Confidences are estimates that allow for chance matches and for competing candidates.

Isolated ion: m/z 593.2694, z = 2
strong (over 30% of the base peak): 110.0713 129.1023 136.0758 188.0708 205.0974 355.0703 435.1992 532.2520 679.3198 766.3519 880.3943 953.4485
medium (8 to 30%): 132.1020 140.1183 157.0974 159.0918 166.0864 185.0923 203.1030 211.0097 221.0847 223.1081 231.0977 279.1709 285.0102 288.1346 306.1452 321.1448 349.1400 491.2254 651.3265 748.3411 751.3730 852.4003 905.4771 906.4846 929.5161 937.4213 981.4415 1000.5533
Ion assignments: y1 +W at 205.10 | y2 +T at 306.15 | b3 +RYD at 435.20 | b4 +P at 532.25 | b5 +F at 679.32 | b6 +S at 766.35 | b7 +N at 880.39 | b8 +T at 981.44 | b8^2 at 491.23 | y2-18 at 288.13 | b6-18 at 748.34 | a5 at 651.33 | a7 at 852.40 | a8 at 953.45 | immonium Y at 136.08 | immonium W at 159.09
Suggested sequence: RYDPFSNTW, very strong, 99%
Elemental formula: C55H72N14O16 | Calculated monoisotopic mass: 1184.5251 Da | Precursor error: -0.7 ppm | Matched intensity: 49% | Bond coverage: 6 of 8 | Protein match: Kelch-like protein 35 (KLHL35, Q6PF15) | Protein's organism: Homo sapiens | Residues the ladder does not order: R1-D3

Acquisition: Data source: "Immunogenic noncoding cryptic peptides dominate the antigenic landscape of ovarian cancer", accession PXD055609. In terms of species, the sample is from Homo sapiens. The study asks whether HLA class I presents immunogenic cryptic peptides from noncoding genomic regions in ovarian cancer. HLA-I immunopeptidomics combined with RNA sequencing was applied to five metastatic ovarian tumors, and prioritized cryptic peptides were tested for stimulation of autologous CD8+ T cells. Recorded for this sample: clinical group: metastatic ovarian cancer; extract: HLA class I immunopeptidome. Enzyme field: none; sample not digested. Mass spectrometer Orbitrap Eclipse, fragmentation HCD.